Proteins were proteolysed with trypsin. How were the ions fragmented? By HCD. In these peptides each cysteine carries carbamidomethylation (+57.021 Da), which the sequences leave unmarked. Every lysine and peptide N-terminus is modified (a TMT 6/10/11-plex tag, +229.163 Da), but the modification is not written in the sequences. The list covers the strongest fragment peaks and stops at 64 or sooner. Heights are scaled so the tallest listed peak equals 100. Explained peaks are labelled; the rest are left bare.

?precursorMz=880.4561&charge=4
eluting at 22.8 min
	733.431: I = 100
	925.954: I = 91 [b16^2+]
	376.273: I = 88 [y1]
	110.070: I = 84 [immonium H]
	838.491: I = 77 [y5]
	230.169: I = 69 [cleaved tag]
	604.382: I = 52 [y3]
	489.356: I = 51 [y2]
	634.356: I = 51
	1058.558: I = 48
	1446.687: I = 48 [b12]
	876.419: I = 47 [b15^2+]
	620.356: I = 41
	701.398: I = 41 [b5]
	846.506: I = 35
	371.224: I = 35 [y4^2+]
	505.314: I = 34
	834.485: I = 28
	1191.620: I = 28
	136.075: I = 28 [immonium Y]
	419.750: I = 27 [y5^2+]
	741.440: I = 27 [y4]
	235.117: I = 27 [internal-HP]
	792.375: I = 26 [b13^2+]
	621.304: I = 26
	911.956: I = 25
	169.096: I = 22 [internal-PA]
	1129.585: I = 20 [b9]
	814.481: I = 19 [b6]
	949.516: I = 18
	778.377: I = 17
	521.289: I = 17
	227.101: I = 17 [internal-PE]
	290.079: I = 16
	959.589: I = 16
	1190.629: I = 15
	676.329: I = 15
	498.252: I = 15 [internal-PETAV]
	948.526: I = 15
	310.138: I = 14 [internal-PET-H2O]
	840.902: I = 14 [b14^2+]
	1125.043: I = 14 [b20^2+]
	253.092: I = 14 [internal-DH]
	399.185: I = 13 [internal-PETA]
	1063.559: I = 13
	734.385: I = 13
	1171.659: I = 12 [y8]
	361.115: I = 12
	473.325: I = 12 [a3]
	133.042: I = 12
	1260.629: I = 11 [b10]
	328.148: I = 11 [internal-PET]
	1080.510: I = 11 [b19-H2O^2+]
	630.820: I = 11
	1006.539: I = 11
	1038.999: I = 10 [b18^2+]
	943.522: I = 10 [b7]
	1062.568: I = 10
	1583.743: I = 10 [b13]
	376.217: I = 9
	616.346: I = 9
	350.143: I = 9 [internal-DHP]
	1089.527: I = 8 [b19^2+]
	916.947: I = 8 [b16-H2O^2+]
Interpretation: LGTAEIEDAMADHPAVPETAVIGYPHDIK
Match confidence: 99%
PTMs: only the fixed ones | Formula: C151[13C]8H250N36[15N]2O49S | Intensity explained: 63% | Observed mass: 3517.795 Da | Order not shown by the fragments: L1-E5, D8-A9, A11-D12, P17-E18, I22-Y24
Looks chimeric with: YQVITNGGQCEAELIVEEK (3+, m/z 880.12): y2 505.314, b2 521.289, b3 620.356, y3 634.356, b5 834.485, y5 846.506, b6 948.526, y6 959.589, b8 1062.568, b9 1190.629